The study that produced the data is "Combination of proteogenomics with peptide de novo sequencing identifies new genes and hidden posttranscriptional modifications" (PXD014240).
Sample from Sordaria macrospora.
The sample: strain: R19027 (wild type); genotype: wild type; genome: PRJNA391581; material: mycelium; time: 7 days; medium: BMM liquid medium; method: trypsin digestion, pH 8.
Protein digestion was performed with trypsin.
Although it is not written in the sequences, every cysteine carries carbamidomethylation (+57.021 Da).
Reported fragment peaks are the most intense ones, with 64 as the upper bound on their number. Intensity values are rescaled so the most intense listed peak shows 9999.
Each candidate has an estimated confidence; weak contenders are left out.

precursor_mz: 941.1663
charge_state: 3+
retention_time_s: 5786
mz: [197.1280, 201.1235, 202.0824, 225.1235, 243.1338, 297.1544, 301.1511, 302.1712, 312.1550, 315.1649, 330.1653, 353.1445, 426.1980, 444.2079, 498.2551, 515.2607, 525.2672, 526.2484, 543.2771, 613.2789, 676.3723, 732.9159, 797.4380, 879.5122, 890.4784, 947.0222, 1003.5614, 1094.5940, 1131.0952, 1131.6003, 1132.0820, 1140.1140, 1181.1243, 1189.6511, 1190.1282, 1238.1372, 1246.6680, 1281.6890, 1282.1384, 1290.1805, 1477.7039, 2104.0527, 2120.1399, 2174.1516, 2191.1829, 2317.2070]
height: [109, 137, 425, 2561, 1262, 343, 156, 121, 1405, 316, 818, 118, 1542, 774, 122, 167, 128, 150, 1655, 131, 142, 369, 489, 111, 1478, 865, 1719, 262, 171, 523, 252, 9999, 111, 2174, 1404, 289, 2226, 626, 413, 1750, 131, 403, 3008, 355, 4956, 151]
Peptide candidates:
1. [+42.0106]-SLSNVSADLIWEITRSQNSYLVKR (99%)
Mods: acetylation on the N-terminus; Chemical formula: C124H201N35O40; Calculated monoisotopic mass: 2820.4770 Da; Error: +0.0 ppm; Intensity explained: 74%; Bond coverage: 12 of 23; Protein: Ribosomal eL28/Mak16 domain-containing protein (SMACR_07107, A0A8S8ZJB6); Protein positions: 2-25; Observed mass: 2820.477 Da; Order taken from the database: S1-L2, S6-D8, T14-R15, S16-Q17, N18-R24
Matched peaks:
  879.5122 y7
  1094.5940 y9
  676.3723 y11(2+)
  732.9159 y12(2+)
  797.4380 y13(2+)
  890.4784 y14(2+)
  947.0222 y15(2+)
  1003.5614 y16(2+)
  1140.1140 y19(2+)
  1189.6511 y20(2+)
  1246.6680 y21(2+)
  1290.1805 y22(2+)
  243.1338 b2
  330.1653 b3
  444.2079 b4
  543.2771 b5
  2174.1516 y18-H2O
  1131.0952 y19-H2O(2+)
  1131.6003 y19-NH3(2+)
  1181.1243 y20-NH3(2+)
  225.1235 b2-H2O
  312.1550 b3-H2O
  426.1980 b4-H2O
  525.2672 b5-H2O
  526.2484 b5-NH3
  613.2789 b6-NH3
  302.1712 a3
  201.1235 int. LS
  202.0824 int. SN
  297.1544 int. LSN-H2O
  301.1511 int. SNV
  315.1649 int. LSN